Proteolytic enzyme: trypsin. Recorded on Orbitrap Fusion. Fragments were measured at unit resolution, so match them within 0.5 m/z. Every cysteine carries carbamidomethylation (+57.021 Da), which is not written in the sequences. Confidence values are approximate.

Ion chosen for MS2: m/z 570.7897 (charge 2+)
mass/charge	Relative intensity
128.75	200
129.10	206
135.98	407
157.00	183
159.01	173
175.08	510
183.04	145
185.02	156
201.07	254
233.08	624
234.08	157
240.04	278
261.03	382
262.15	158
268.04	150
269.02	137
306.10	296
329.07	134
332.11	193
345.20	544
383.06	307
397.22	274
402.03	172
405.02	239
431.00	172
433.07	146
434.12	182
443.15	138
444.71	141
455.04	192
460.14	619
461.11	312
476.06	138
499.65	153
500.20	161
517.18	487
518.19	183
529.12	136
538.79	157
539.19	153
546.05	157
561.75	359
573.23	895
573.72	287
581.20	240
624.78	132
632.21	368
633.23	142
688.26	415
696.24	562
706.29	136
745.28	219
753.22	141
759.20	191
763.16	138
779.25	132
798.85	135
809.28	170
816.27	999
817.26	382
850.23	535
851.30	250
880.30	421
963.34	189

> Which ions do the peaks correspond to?
y(1) = 175.08; y(4) = 434.12; y(5) = 581.20; y(6) = 696.24; y(7) = 809.28; y(8) = 880.30; b(2) = 261.03; b(3) = 332.11; y(1)-H2O = 157.00; a(2) = 233.08; prec-H2O^2+ = 561.75

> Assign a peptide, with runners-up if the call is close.
IFAIDM[Oxidation]TASR (confident, 99%)